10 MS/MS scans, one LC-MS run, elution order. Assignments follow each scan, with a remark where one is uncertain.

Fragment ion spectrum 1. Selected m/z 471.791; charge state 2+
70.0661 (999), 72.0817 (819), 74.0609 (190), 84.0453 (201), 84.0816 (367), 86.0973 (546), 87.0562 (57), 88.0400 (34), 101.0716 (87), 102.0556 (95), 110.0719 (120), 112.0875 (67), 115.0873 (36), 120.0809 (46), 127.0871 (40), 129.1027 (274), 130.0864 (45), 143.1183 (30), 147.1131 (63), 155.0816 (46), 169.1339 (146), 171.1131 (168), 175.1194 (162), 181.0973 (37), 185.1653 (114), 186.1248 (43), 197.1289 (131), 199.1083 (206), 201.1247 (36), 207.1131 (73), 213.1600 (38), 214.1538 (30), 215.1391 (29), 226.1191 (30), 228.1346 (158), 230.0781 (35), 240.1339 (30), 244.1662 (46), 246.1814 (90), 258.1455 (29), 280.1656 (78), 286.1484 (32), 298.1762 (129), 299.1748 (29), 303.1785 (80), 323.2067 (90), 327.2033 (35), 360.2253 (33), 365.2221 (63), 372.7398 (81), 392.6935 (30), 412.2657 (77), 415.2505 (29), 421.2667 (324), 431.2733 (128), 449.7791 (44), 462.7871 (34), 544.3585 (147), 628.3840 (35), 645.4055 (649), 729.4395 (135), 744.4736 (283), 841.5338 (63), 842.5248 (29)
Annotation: 70.0661: P immonium, 72.0817: V immonium, 645.4055: y5, 86.0973: L/I immonium, 84.0816: K-NH3 immonium, 421.2667: y7++, 744.4736: y6, 199.1083: b2, 84.0453: Q-NH3 immonium, 74.0609: a1, 171.1131: a2, 175.1194: y1, 544.3585: y4, 169.1339: int. PV-CO, 197.1289: int. PV, 298.1762: b3, 431.2733: y3, 323.2067: y5++, 101.0716: Q immonium, 372.7398: y6++, 303.1785: y2, 280.1656: b3-H2O, 412.2657: y7-H2O++, 112.0875: R-NH3 immonium, 841.5338: y7, 181.0973: b2-H2O, 201.1247: int. VT, 628.3840: y5-NH3, 462.7871: precursor-H2O++, 286.1484: y2-NH3, 215.1391: int. TL
Candidates, best first:
* TPVTLKQR (prob. 99%)
Calculated monoisotopic mass: 941.5658 Da; Observed mass: 941.567 Da

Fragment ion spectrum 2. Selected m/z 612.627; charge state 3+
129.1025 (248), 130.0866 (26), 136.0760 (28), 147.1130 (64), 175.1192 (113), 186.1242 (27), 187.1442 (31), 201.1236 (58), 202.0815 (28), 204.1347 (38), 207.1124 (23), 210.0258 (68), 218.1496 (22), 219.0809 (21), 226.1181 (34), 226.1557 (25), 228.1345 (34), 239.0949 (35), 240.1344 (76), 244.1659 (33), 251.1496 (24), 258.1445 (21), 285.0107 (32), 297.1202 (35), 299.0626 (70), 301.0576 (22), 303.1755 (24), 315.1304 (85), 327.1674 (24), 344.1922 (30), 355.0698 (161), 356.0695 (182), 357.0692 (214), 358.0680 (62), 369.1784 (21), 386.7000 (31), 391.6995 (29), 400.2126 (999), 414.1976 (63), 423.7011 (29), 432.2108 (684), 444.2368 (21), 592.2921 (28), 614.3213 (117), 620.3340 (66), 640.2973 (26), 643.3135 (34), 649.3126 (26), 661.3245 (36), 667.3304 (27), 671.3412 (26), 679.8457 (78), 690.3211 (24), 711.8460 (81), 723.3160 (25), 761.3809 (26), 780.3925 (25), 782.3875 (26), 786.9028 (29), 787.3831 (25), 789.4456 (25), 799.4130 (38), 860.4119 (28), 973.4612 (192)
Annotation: 400.2126: y7-CH4SO++, 432.2108: y7++, 973.4612: b9, 175.1192: y1, 315.1304: b3, 711.8460: y12++, 679.8457: y12-CH4SO++, 414.1976: b4, 799.4130: y7-CH4SO, 661.3245: y11++, 297.1202: b3-H2O, 344.1922: int. TNK, 423.7011: y7-NH3++, 761.3809: y13++
Candidates, best first:
* [Acetyl]-ASNVTNKTDPRSM[Oxidation]NSR (prob. 90%)
Calculated monoisotopic mass: 1834.8592 Da; Observed mass: 1834.859 Da

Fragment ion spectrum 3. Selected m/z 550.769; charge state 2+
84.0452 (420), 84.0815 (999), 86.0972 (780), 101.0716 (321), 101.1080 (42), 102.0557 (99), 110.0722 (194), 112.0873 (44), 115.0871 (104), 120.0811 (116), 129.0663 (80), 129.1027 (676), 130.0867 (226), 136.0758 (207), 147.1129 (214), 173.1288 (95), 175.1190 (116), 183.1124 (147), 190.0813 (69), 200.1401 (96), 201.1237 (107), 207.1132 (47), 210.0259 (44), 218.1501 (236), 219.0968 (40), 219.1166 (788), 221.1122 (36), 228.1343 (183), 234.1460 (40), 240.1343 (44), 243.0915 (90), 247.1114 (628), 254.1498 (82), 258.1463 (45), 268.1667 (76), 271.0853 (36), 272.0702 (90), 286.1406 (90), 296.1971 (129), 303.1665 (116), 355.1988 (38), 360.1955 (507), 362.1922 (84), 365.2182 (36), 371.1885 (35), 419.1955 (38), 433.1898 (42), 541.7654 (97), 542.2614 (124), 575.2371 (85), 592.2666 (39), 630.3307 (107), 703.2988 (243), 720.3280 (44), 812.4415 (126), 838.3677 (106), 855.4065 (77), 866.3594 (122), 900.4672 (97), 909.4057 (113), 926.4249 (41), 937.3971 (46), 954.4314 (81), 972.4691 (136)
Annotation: 84.0815: K-NH3 immonium, 129.1027: y1-H2O, 84.0452: Q-NH3 immonium, 101.0716: a1, 703.2988: b5-NH3, 218.1501: y2, 130.0867: y1-NH3, 147.1129: y1, 136.0758: Y immonium, 972.4691: y7, 812.4415: y6, 542.2614: precursor-NH3++, 866.3594: b6-NH3, 120.0811: F immonium, 201.1237: y2-NH3, 541.7654: precursor-H2O++, 200.1401: y2-H2O, 272.0702: b2-NH3, 575.2371: b4-NH3, 954.4314: b7, 937.3971: b7-NH3, 720.3280: b5, 112.0873: R-NH3 immonium, 101.1080: K immonium, 433.1898: b6-H2O++, 926.4249: a7, 592.2666: b4, 271.0853: b2-H2O
Candidates, best first:
* QC[Carbamidomethyl]FRQYAK (prob. 99%)
Calculated monoisotopic mass: 1099.5233 Da; Observed mass: 1099.523 Da

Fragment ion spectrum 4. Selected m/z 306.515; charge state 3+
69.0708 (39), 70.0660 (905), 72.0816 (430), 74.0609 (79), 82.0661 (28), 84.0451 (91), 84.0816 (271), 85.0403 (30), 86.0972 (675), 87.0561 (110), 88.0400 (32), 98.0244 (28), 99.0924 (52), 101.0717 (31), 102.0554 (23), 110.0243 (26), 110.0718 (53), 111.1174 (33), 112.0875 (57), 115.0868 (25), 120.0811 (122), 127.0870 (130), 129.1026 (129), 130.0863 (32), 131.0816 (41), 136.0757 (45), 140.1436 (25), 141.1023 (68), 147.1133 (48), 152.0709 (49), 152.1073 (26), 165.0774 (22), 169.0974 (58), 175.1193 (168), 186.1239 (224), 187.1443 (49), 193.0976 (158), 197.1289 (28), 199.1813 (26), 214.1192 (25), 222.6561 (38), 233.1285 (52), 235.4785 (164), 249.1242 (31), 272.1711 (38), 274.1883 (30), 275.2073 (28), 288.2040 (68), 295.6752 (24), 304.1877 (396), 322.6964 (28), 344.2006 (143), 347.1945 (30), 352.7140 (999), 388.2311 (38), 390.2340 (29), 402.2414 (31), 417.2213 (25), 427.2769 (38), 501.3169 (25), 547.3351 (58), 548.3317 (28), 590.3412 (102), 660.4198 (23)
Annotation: 352.7140: y5++, 70.0660: P immonium, 86.0972: L/I immonium, 72.0816: V immonium, 304.1877: y4++, 186.1239: a2, 175.1193: y1, 235.4785: y5+++, 344.2006: y5-NH3++, 87.0561: a1, 590.3412: y4-NH3, 288.2040: y2, 112.0875: R-NH3 immonium, 136.0757: Y immonium, 427.2769: y3-NH3, 222.6561: y3++, 197.1289: int. VP, 214.1192: b2, 295.6752: y4-NH3++
Candidates, best first:
* NVPYRIR (prob. 99%)
Calculated monoisotopic mass: 916.5243 Da; Observed mass: 916.523 Da

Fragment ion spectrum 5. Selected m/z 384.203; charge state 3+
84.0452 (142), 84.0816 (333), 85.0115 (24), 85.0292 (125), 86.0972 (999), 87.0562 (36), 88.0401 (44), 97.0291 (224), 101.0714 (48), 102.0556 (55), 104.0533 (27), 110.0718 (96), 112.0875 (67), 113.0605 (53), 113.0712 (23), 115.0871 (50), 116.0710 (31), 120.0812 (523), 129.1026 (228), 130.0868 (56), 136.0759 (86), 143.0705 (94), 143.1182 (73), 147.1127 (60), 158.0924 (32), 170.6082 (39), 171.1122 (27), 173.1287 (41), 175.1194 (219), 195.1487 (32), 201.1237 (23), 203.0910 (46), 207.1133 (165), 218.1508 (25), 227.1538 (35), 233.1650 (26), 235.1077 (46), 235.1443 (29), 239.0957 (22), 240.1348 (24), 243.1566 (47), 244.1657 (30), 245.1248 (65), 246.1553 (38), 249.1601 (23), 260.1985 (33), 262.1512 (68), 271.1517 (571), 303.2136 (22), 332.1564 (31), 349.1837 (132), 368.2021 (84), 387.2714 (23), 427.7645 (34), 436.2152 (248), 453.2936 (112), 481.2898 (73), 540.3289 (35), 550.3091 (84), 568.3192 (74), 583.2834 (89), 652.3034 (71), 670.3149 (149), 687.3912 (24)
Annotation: 86.0972: L/I immonium, 271.1517: b3, 120.0812: F immonium, 436.2152: y4, 175.1194: y1, 207.1133: int. SF-CO, 670.3149: y6, 349.1837: y3, 453.2936: a5, 583.2834: y5, 368.2021: b4, 550.3091: b6-H2O, 568.3192: b6, 481.2898: b5, 652.3034: y6-H2O, 262.1512: y2, 112.0875: R-NH3 immonium, 245.1248: y2-NH3, 243.1566: a3, 235.1077: int. SF, 173.1287: int. IS-CO, 540.3289: a6, 158.0924: y1-NH3, 332.1564: y3-NH3, 201.1237: int. IS
Candidates, best first:
* RGGPISFSSSR (prob. 99%)
Calculated monoisotopic mass: 1149.5891 Da; Observed mass: 1149.587 Da

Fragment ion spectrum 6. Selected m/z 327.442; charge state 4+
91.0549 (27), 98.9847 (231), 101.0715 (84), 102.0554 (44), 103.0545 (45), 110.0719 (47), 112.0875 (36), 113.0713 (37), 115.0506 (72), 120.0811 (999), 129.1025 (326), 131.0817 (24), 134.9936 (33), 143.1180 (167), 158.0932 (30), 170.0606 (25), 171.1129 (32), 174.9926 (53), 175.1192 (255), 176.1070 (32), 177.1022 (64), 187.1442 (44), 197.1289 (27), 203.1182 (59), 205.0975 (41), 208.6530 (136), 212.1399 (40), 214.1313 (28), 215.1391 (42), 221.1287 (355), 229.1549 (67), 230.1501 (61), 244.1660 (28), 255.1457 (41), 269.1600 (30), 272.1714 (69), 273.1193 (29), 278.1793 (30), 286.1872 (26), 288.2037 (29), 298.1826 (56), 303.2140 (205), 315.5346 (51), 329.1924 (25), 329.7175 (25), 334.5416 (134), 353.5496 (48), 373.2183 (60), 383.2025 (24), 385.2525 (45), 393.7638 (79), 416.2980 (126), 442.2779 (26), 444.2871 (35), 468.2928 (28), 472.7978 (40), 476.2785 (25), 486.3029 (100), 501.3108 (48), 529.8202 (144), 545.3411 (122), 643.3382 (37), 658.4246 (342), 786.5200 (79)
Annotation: 120.0811: F immonium, 221.1287: a2, 658.4246: y5, 175.1192: y1, 303.2140: y2, 529.8202: y10++, 208.6530: y3++, 334.5416: y9+++, 416.2980: y3, 545.3411: y4, 393.7638: y6++, 786.5200: y6, 115.0506: int. GG, 177.1022: int. FG-CO, 230.1501: int. TK, 315.5346: y8+++, 501.3108: y9++, 353.5496: y10+++, 385.2525: y6-NH3++, 102.0554: E immonium, 205.0975: int. FG, 472.7978: y8++, 212.1399: int. TK-H2O, 112.0875: R-NH3 immonium, 444.2871: y7++, 158.0932: y1-NH3, 273.1193: int. GGGT, 286.1872: y2-NH3, 329.7175: y5++
Candidates, best first:
* TFGGGTKLEIKR (prob. 99%)
Calculated monoisotopic mass: 1305.7405 Da; Observed mass: 1305.739 Da

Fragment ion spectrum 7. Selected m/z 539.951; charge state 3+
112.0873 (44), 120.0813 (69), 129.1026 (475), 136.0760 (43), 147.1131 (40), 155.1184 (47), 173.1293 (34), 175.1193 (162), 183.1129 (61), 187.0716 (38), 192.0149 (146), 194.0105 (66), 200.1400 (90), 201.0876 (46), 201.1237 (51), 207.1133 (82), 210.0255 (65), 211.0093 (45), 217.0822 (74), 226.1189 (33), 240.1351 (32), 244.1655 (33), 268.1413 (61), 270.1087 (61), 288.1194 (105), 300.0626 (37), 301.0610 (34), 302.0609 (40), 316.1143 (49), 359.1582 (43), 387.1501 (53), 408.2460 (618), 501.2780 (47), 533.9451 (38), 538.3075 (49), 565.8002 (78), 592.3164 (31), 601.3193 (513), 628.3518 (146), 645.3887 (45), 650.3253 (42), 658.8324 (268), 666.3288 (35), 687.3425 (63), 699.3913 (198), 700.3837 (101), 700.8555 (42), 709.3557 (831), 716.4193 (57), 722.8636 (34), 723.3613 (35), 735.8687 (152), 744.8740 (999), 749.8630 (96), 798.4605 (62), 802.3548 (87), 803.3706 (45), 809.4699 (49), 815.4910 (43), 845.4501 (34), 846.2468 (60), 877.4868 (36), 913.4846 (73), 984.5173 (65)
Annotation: 175.1193: y1, 565.8002: y11++, 913.4846: y9-NH3, 984.5173: y10-NH3, 183.1129: b2-H2O, 201.1237: b2, 501.2780: y10++, 112.0873: R-NH3 immonium, 700.8555: y13-NH3++, 533.9451: precursor-H2O+++, 173.1293: a2
Candidates, best first:
* VTWTEAAGSIRDGVR (prob. 90%)
Calculated monoisotopic mass: 1616.8271 Da; Observed mass: 1616.831 Da

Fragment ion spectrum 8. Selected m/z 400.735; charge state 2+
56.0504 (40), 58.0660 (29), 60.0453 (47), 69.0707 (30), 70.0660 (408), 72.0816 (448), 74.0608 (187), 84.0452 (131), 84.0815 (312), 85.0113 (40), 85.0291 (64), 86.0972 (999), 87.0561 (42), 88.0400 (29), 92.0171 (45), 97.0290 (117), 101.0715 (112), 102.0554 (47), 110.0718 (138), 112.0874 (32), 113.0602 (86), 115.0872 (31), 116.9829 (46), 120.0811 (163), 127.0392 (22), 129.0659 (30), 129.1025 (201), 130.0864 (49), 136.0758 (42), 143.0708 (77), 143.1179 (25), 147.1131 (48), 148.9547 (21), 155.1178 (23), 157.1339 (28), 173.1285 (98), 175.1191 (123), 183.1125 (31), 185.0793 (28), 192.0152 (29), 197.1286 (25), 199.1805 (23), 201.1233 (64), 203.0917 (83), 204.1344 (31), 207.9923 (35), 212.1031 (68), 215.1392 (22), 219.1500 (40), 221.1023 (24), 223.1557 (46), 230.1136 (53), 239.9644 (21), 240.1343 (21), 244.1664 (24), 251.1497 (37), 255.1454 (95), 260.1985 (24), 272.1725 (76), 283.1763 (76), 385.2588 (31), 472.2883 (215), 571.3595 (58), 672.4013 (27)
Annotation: no assignments
Candidates, best first: unknown
Observed mass: 799.455 Da

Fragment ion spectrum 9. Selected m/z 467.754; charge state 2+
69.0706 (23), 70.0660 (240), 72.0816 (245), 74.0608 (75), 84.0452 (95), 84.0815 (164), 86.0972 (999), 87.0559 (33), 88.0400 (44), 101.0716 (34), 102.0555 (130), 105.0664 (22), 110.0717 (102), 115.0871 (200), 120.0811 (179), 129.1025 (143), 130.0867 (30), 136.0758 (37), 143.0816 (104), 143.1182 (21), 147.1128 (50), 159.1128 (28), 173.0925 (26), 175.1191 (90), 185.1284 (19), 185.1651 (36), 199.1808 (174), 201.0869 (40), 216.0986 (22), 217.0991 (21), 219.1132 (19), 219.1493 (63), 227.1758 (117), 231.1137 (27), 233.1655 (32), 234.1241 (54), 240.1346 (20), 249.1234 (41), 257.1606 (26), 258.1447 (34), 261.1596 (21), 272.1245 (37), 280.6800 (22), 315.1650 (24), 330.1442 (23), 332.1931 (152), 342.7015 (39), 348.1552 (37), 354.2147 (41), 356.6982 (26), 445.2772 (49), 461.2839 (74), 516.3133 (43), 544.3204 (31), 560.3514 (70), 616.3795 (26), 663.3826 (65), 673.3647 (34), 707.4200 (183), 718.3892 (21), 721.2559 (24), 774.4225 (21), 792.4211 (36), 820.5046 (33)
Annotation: 86.0972: L/I immonium, 115.0871: a2, 120.0811: F immonium, 332.1931: y5++, 102.0555: E immonium, 143.0816: b2, 84.0452: E-H2O immonium, 175.1191: y1, 663.3826: y5, 88.0400: D immonium, 272.1245: b3, 792.4211: y6, 774.4225: y6-H2O
Candidates, best first:
* AAEIDFLR (prob. 70%)
Observed mass: 933.493 Da
Likely interfering peptide: ILFVGTKR, 2+, precursor 467.30. Ions: 227.1758: b2, 461.2839: y4, 560.3514: y5, 707.4200: y6, 820.5046: y7

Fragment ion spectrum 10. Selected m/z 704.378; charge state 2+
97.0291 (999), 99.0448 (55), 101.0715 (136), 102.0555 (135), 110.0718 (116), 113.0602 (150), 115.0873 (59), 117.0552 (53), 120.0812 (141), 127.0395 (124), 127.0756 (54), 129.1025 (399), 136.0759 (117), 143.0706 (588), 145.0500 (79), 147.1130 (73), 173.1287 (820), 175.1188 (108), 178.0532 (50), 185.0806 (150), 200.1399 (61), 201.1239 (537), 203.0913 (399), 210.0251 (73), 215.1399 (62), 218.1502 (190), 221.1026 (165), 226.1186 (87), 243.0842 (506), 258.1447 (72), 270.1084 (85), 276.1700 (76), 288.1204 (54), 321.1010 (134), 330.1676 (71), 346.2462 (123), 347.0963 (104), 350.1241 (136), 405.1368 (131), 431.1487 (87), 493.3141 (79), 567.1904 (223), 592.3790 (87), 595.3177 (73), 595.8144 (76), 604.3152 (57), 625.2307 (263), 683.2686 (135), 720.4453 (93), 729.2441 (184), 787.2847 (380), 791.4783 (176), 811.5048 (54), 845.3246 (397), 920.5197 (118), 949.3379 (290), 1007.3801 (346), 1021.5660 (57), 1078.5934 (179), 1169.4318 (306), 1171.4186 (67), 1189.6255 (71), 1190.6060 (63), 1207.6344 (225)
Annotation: 173.1287: a2, 201.1239: b2, 129.1025: y1-H2O, 1207.6344: y11, 218.1502: y2, 1078.5934: y10, 791.4783: y7, 120.0812: F immonium, 101.0715: Q immonium, 102.0555: E immonium, 346.2462: y3, 920.5197: y8, 720.4453: y6, 592.3790: y5, 270.1084: int. EGT-H2O, 493.3141: y4, 595.8144: b11++, 147.1130: y1, 595.3177: y11-H2O++, 1189.6255: y11-H2O, 330.1676: b3, 1190.6060: b11, 200.1399: y2-H2O, 1021.5660: y9, 604.3152: y11++, 288.1204: int. EGT
Candidates, best first:
* SLEGTEAQVFKAK (prob. 99%)
Calculated monoisotopic mass: 1406.7405 Da; Observed mass: 1406.741 Da

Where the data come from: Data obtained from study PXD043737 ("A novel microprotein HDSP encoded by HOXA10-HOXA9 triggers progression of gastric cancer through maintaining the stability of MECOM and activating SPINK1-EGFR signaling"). The sample under study is from Homo sapiens. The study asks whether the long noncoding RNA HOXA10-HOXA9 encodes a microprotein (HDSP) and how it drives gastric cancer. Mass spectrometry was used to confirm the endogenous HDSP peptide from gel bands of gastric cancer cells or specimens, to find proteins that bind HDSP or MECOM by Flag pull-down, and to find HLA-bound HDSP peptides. Proteins were separated by SDS-PAGE, and the band at the HDSP molecular weight or the anti-Flag immunoprecipitates were digested in-gel with trypsin. Analysis was nano-LC-MS/MS on a Q Exactive with a Mascot search against UniProt human. enzyme=trypsin. Precursors were fragmented using HCD; instrument: Q Exactive HF.